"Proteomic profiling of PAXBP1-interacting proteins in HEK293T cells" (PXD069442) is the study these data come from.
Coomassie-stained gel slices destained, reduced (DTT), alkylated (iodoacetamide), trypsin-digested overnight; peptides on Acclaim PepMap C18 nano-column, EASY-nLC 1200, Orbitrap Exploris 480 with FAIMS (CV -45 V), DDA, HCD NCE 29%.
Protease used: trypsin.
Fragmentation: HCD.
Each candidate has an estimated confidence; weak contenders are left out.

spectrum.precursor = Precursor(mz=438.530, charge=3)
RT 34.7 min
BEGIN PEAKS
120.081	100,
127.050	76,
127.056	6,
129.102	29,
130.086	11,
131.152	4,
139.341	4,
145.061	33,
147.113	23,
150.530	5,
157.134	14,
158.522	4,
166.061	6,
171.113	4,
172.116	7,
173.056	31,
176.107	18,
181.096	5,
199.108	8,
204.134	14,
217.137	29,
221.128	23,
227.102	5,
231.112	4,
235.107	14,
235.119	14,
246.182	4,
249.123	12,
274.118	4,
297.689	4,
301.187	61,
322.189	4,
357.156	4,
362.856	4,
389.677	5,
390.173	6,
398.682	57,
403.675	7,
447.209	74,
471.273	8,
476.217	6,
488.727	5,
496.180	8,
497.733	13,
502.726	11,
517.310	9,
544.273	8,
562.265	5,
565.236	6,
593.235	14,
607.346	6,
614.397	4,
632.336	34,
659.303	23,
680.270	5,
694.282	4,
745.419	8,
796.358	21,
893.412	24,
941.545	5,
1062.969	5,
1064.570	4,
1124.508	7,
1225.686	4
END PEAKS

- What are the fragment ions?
  147.113 y1 +K; 204.134 y2 +G; 301.187 y3 +P; 544.273 y5 +NE; 659.303 y6 +D; 796.358 y7 +H; 398.682 y7^2+; 893.412 y8 +P; 447.209 y8^2+; 497.733 y9^2+ +T; 173.056 b2 +GD; 129.102 y1-18; 130.086 y1-17; 389.677 y7-18^2+; 390.173 y7-17^2+; 488.727 y9-18^2+; 1124.508 y10-17; 562.265 y10-18^2+; 145.061 a2; 171.113 internal TP-28; 181.096 internal TP-18; 199.108 internal TP; 221.128 internal FT-28; 227.102 internal EP; 231.112 internal FT-18; 235.119 internal PH; 249.123 internal FT; 496.180 internal HDNE; 593.235 internal PHDNE; 120.081 imm(F)

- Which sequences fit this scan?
  * GDFTPHDNEPGK (confidence 99%)

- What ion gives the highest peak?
  The peak at m/z 120.081 belongs to imm(F), i.e. the immonium ion of phenylalanine.